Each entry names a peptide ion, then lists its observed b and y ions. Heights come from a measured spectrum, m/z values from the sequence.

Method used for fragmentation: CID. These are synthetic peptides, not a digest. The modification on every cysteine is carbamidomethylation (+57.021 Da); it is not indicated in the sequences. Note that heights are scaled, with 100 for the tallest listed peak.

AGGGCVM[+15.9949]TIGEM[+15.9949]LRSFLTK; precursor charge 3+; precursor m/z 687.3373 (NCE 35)
186.087 1 b3
243.109 3 b4
248.160 2 y2
298.176 1 y5^2
361.245 2 y3
376.227 3 y6^2
403.139 7 b5
432.769 2 y7^2
502.208 9 b6
506.286 5 y8^2
508.313 1 y4
570.808 5 y9^2
595.345 4 y5
599.318 30 y10^2
649.243 9 b7
655.860 23 y11^2
706.384 39 y12^2
733.333 1 b14^2
750.291 1 b8
751.446 2 y6
776.849 2 b15^2
779.902 100 y13^2
829.436 82 y14^2
850.384 3 b16^2
863.375 5 b9
864.530 3 y7
909.452 25 y15^2
920.396 2 b10
937.962 20 y16^2
957.450 4 b18^2
966.473 24 y17^2
994.984 9 y18^2
1011.566 1 y8
1049.439 1 b11
1140.608 1 y9
1196.474 1 b12
1197.630 1 y10
1310.714 1 y11
1411.761 1 y12

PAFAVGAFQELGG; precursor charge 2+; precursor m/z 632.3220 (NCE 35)
246.145 7 y3
316.166 9 b3
375.187 6 y4
387.203 14 b4
486.271 45 b5
503.246 20 y5
543.293 5 b6
614.330 100 b7
650.314 56 y6
721.352 4 y7
761.398 27 b8
778.373 42 y8
877.441 19 y9
889.457 12 b9
948.479 26 y10
1018.499 36 b10
1095.547 1 y11
1131.583 6 b11

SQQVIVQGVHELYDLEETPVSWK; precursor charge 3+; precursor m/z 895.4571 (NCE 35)
260.150 1 y4^2
333.192 4 y2
344.156 5 b3
359.200 3 y6^2
420.224 11 y3
443.225 7 b4
488.243 4 y8^2
519.293 6 y4
556.309 11 b5
602.298 3 y10^2
603.317 9 b11^2
616.345 55 y5
655.377 8 b6
659.859 13 b12^2
683.830 7 y11^2
717.393 42 y6
740.372 2 y12^2
741.391 23 b13^2
783.436 10 b7
798.904 73 b14^2
804.893 5 y13^2
840.457 5 b8
846.436 63 y7
855.446 39 b15^2
873.423 29 y14^2
919.968 52 b16^2
922.957 11 y15^2
939.526 6 b9
975.478 48 y8
984.489 68 b17^2
1015.497 13 y17^2
1035.013 100 b18^2
1065.031 16 y18^2
1076.585 5 b10
1083.539 8 b19^2
1088.562 22 y9
1121.573 38 y19^2
1133.073 35 b20^2
1171.107 7 y20^2
1203.589 27 y10
1205.627 6 b11
1235.137 19 y21^2
1318.711 14 b12
1366.652 10 y11
1479.737 1 y12
1481.775 3 b13
1596.802 7 b14
1608.779 1 y13
1709.886 4 b15
1838.928 1 b16
1967.971 1 b17

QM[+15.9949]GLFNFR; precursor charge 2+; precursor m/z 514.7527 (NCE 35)
175.119 3 y1
276.101 4 b2
292.153 1 y4^2
322.187 26 y2
333.123 1 b3
348.695 1 y5^2
377.206 1 y6^2
436.230 52 y3
446.207 3 b4
450.723 1 y7^2
583.299 100 y4
593.275 1 b5
696.383 3 y5
707.318 1 b6
753.404 29 y6
854.387 1 b7
900.440 1 y7

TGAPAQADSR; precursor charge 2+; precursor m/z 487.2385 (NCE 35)
159.076 10 b2
175.119 7 y1
230.114 7 b3
262.151 12 y2
288.640 1 y5^2
324.159 2 y6^2
327.166 3 b4
372.685 100 y7^2
377.178 5 y3
398.203 2 b5
408.204 29 y8^2
448.215 20 y4
526.262 3 b6
576.274 2 y5
597.299 3 b7
647.311 10 y6
712.326 5 b8
744.363 28 y7
799.358 5 b9
815.401 2 y8
872.422 1 y9

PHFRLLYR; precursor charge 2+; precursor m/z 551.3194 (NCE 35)
175.119 29 y1
235.119 81 b2
269.648 1 b4^2
326.190 2 b5^2
338.182 17 y2
360.729 2 y5^2
382.187 11 b3
382.732 11 b6^2
434.264 31 y6^2
451.266 16 y3
464.264 20 b7^2
502.793 50 y7^2
538.288 20 b4
564.350 35 y4
651.373 9 b5
720.452 13 y5
764.457 28 b6
867.520 20 y6
927.520 100 b7
1004.579 2 y7

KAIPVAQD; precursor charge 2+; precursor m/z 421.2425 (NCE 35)
134.045 5 y1
200.139 5 b2
255.176 1 b5^2
262.103 7 y2
290.694 5 b6^2
313.223 83 b3
333.140 10 y3
354.724 14 b7^2
410.276 2 b4
432.209 1 y4
509.345 18 b5
529.262 100 y5
580.382 15 b6
642.346 2 y6
708.440 20 b7
713.383 1 y7

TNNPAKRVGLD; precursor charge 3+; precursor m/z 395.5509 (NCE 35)
134.045 7 y1
216.098 15 b2
247.129 1 y2
280.164 2 y5^2
304.150 2 y3
330.141 4 b3
344.211 1 y6^2
379.730 4 y7^2
403.219 1 y4
427.194 1 b4
428.256 31 y8^2
441.251 1 b8^2
469.762 3 b9^2
485.277 100 y9^2
498.231 1 b5
526.304 17 b10^2
542.299 61 y10^2
559.320 3 y5
626.326 1 b6
687.415 1 y6
758.452 1 y7
855.505 1 y8
881.495 1 b8

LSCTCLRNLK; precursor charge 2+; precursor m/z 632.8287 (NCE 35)
201.123 3 b2
260.197 4 y2
322.216 2 y5^2
361.154 5 b3
374.240 9 y3
402.231 4 y6^2
446.212 4 b7^2
452.755 4 y7^2
462.202 6 b4
503.234 15 b8^2
530.341 21 y4
532.771 91 y8^2
559.776 10 b9^2
576.287 100 y9^2
622.232 4 b5
643.425 12 y5
735.316 2 b6
803.456 25 y6
891.418 17 b7
904.503 28 y7
1005.460 21 b8
1064.534 14 y8
1118.545 41 b9
1151.566 3 y9

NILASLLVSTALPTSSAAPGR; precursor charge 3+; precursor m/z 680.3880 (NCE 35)
228.134 12 b2
232.140 1 y2
236.137 1 y5^2
323.169 3 y7^2
329.193 64 y3
341.218 10 b3
400.230 44 y4
412.255 8 b4
422.220 53 y9^2
471.267 29 y5
478.762 23 y10^2
499.287 6 b5
514.280 11 y11^2
558.299 20 y6
564.804 17 y12^2
608.320 37 y13^2
612.372 24 b6
645.331 22 y7
657.854 38 y14^2
714.396 15 y15^2
725.456 16 b7
746.379 8 y8
770.938 8 y16^2
814.454 3 y17^2
824.524 49 b8
843.432 100 y9
849.973 20 y18^2
906.515 46 y19^2
911.556 16 b9
956.516 20 y10
1012.604 5 b10
1027.553 4 y11
1083.641 21 b11
1196.725 31 b12
1215.633 7 y13
1427.785 1 y15
1481.857 1 b15

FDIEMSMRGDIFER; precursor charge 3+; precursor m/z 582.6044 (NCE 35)
175.119 1 y1
226.119 1 y3^2
263.103 15 b2
340.174 1 y5^2
376.187 6 b3
446.735 2 y7^2
451.230 5 y3
505.229 6 b4
512.256 5 y8^2
534.236 1 b9^2
555.772 17 y9^2
564.314 10 y4
591.750 1 b10^2
621.292 36 y10^2
636.270 3 b5
648.292 2 b11^2
679.341 2 y5
685.813 56 y11^2
721.826 1 b12^2
723.302 1 b6
736.362 4 y6
742.355 100 y12^2
786.347 1 b13^2
799.869 19 y13^2
854.342 1 b7
892.464 1 y7
1010.443 1 b8
1067.465 1 b9
1182.492 1 b10
1295.576 1 b11

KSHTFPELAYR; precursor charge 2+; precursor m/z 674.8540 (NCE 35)
216.134 2 b2
301.158 1 b5^2
326.177 5 y5^2
338.182 2 y2
353.193 6 b3
409.219 4 y3
414.206 1 b7^2
448.237 1 y7^2
454.241 5 b4
506.267 2 b9^2
522.303 18 y4
567.291 79 y9^2
587.798 2 b10^2
601.309 67 b5
610.807 42 y10^2
651.346 6 y5
698.362 1 b6
748.399 100 y6
827.405 8 b7
895.467 78 y7
940.489 2 b8
996.515 59 y8
1011.526 4 b9
1133.574 14 y9
1174.589 6 b10
1220.606 13 y10

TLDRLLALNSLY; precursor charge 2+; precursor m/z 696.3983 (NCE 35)
215.139 1 b2
295.165 10 y2
330.166 1 b3
382.197 10 y3
392.240 1 b7^2
448.782 3 b8^2
486.267 3 b4
496.240 33 y4
505.803 11 b9^2
531.819 8 y9^2
549.319 67 b10^2
599.351 8 b5
605.861 63 b11^2
609.324 25 y5
645.874 1 y11^2
680.361 34 y6
712.435 62 b6
783.472 42 b7
793.445 5 y7
896.556 100 b8
906.529 1 y8
1010.599 36 b9
1062.631 2 y9
1097.631 26 b10
1177.658 4 y10
1210.715 8 b11

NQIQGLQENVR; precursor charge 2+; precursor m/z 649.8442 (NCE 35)
243.109 50 b2
274.187 6 y2
323.169 3 y5^2
356.193 35 b3
388.230 13 y3
408.222 4 y7^2
472.251 5 y8^2
484.251 20 b4
517.273 31 y4
528.793 6 y9^2
541.273 6 b5
592.823 11 y10^2
645.331 15 y5
654.357 1 b6
758.416 11 y6
782.416 13 b7
815.437 97 y7
911.458 9 b8
943.496 100 y8
1025.501 6 b9
1056.580 38 y9
1124.569 12 b10